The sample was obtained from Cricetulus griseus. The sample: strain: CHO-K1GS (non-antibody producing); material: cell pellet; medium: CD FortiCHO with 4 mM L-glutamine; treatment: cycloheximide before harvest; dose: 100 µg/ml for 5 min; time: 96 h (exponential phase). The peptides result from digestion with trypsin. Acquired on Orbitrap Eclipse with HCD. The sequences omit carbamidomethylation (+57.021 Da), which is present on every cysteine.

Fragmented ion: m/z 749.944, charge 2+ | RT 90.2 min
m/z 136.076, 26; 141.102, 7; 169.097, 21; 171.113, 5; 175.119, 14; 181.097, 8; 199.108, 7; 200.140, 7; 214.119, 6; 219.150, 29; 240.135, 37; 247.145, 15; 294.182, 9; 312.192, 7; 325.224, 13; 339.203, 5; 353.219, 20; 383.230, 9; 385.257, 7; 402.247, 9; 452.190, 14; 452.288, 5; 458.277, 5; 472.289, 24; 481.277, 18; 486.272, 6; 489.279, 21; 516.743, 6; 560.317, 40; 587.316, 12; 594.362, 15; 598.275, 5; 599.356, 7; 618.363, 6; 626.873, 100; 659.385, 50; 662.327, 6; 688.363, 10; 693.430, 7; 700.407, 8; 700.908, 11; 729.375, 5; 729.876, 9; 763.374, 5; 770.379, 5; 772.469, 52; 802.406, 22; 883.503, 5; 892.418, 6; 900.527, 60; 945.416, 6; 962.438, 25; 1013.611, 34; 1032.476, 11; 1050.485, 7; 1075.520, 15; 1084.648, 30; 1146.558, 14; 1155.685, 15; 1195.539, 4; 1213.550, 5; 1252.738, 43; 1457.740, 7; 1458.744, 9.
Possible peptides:
- VFPAALQLVASGAVR (0.99)
Formula: C69H115N19O18
Calculated mass: 1497.8667 Da
Matched intensity: 66%
Backbone bonds with an ion: 12 of 14
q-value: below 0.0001
Protein: Trifunctional purine biosynthetic protein adenosine-3 (Gart, G3GT56)
Neutral mass: 1497.873 Da
Labelled peaks: {"PA-28 internal": 141.102, "PA internal": 169.097, "VA internal": 171.113, "y1": 175.119, "a2": 219.150, "PAA internal": 240.135, "b2": 247.145, "PAAL internal": 353.219, "y4": 402.247, "a5": 458.277, "PAALQ internal": 481.277, "b5": 486.272, "y5": 489.279, "y6": 560.317, "PAALQL internal": 594.362, "b6": 599.356, "y13-17^2": 618.363, "y13^2": 626.873, "y7": 659.385, "y14^2": 700.407, "y14^2+i": 700.908, "y8": 772.469, "y9-17": 883.503, "y9": 900.527, "y10": 1013.611, "y11": 1084.648, "y12": 1155.685, "y13": 1252.738}
Likely interfering peptide: ADHQPLTEASYVNLPTIALCNTDSPLR [z=4] - y3 385.257, b4 452.190, y4 472.289, y5 587.316, b6 662.327, y6 688.363, b7 763.374, y7 802.406, b8 892.418, y8 962.438, b10 1050.485, y9 1075.520, y10 1146.558, b11 1213.550, y13 1457.740